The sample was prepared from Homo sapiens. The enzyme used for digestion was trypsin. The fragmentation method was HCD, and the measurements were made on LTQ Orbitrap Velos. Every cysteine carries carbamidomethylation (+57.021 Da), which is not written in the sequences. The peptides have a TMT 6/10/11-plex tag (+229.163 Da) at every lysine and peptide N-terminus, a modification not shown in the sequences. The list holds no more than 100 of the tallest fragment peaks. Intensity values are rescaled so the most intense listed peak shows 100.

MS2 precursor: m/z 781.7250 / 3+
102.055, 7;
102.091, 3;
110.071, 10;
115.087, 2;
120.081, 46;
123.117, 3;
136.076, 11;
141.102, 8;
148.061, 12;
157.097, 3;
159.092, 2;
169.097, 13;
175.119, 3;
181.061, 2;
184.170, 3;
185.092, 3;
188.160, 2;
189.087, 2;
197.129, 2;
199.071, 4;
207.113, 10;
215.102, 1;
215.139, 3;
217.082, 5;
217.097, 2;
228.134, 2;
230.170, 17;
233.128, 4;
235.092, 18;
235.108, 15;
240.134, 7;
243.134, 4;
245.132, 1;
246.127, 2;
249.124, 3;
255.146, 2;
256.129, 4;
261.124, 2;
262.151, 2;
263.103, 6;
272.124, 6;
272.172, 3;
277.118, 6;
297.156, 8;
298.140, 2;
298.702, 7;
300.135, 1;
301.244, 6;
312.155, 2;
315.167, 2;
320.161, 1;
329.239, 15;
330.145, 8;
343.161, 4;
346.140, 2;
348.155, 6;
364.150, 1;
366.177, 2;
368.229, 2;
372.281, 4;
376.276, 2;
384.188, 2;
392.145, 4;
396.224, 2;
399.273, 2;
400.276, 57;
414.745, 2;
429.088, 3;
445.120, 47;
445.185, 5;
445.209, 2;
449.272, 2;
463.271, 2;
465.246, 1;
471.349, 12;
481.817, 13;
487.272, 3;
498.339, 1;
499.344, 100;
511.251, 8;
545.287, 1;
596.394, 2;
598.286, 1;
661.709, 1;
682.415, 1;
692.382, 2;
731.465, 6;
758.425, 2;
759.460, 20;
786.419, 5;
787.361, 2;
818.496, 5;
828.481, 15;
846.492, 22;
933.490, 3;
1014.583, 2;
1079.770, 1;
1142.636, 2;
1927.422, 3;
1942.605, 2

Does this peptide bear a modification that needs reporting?
Nope.

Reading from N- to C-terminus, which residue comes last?
E = glutamate.

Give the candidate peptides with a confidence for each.
1. VAVPYSPAAGVDFELESFSE (prob. 99%)

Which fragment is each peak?
148.061 y1, 235.092 y2, 329.239 b1, 400.276 b2, 499.344 b3, 596.394 b4, 759.460 b5, 846.492 b6, 1014.583 b8, 1142.636 b10, 217.082 y2-18, 364.150 y3-18, 828.481 b6-18, 301.244 a1, 372.281 a2, 471.349 a3, 731.465 a5, 818.496 a6, 141.102 internal PA-28, 157.097 internal GV, 169.097 internal PA, 185.092 internal SP, 197.129 internal VP, 207.113 internal SF-28, 215.102 internal VD, 215.139 internal EL-28, 217.097 internal SF-18, 228.134 internal AGV, 233.128 internal PY-28, 235.108 internal SF, 240.134 internal PAA, 243.134 internal EL, 249.124 internal FE-28, 256.129 internal SPA, 261.124 internal PY, 263.103 internal DF, 272.124 internal GVD, 277.118 internal FE, 297.156 internal PAAG, 330.145 internal PYS-18, 343.161 internal AGVD, 348.155 internal PYS, 392.145 internal DFE, 396.224 internal PAAGV, 445.209 internal PYSP, 511.251 internal PAAGVD, 102.055 imm. E, 120.081 imm. F, 136.076 imm. Y, 230.170 tag ion

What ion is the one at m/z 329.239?
m/z 329.239: b1, the first residue (V), charge 1+.